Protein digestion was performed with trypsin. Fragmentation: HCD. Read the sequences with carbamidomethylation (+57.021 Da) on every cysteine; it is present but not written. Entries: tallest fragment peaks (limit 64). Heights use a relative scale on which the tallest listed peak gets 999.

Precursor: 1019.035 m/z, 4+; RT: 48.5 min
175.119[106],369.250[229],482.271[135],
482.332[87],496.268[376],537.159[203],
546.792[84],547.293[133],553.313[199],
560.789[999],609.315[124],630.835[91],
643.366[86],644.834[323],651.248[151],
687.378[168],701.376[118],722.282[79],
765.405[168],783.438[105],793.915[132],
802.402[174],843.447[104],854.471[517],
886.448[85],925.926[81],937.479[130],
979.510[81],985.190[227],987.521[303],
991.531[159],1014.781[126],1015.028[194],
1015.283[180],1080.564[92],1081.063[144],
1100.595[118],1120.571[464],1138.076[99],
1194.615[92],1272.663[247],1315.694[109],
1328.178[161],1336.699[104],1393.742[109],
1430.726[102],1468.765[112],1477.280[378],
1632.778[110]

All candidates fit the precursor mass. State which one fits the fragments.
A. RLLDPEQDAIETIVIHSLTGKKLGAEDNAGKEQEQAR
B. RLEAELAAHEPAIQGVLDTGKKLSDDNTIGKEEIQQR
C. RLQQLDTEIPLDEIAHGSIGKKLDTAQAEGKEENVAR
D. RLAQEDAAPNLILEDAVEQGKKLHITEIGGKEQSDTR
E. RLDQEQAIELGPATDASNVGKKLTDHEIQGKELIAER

(B)
Matched b and y ions stand at 1 for A, 27 for B, 1 for C, 1 for D and 2 for E.

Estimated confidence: confident
Peak identities: 175.119 = y1 | 496.268 = b9^2 | 560.789 = b10^2 | 609.315 = b11^2 | 644.834 = b12^2 | 701.376 = b13^2 | 765.405 = b14^2 | 783.438 = b7 | 793.915 = b15^2 | 802.402 = y6 | 843.447 = b16^2 | 854.471 = b8 | 937.479 = y16^2 | 985.190 = y27^3 | 987.521 = y8 | 991.531 = b9 | 1014.781 = parent-NH3^4 | 1015.028 = parent-NH3^4+i | 1015.283 = parent-NH3^4+2i | 1080.564 = y19^2 | 1081.063 = y19^2+i | 1100.595 = y9 | 1120.571 = b10 | 1138.076 = y20^2 | 1194.615 = y21^2 | 1272.663 = y23^2 | 1315.694 = y11 | 1328.178 = y24-NH3^2 | 1336.699 = y24^2 | 1430.726 = y12 | 1468.765 = y27-NH3^2 | 1477.280 = y27^2 | 1632.778 = y14